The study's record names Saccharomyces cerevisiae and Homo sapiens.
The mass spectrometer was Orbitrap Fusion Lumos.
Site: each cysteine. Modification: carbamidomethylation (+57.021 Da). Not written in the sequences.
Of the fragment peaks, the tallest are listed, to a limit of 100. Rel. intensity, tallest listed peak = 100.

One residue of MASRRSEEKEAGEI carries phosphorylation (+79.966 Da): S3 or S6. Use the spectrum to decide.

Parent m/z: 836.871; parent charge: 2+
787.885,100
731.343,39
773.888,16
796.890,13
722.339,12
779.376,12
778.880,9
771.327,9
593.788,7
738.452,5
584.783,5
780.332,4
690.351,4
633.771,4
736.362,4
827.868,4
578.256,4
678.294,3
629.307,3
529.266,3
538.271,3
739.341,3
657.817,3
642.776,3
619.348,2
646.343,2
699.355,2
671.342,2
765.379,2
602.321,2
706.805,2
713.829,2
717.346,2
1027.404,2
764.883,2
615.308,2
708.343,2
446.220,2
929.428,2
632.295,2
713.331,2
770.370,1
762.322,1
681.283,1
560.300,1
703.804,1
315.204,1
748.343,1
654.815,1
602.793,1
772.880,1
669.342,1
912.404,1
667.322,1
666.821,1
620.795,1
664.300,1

site: S6 | peptide: MASRRS[+79.9663]EEKEAGEI. S6 fits b4+ at 446.220 and b5+ at 602.321; the alternative, S3, fails to.

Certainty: 0.95
Annotation:
* 446.22 = b4+
* 529.27 = b9-H3PO4++
* 578.26 = b9++
* 593.79 = b10-H3PO4++
* 602.32 = b5+
* 633.77 = b10-H2O++
* 642.78 = b10++
* 646.34 = y6+
* 657.82 = b12-H3PO4++
* 671.34 = b6-H3PO4+
* 678.29 = b11++
* 706.81 = b12++
* 722.34 = b13-H3PO4++
* 762.32 = b13-H2O++
* 771.33 = b13++
* 787.89 = precursor-H3PO4++
* 827.87 = precursor-H2O++
* 929.43 = b8-H3PO4+
* 1027.40 = b8+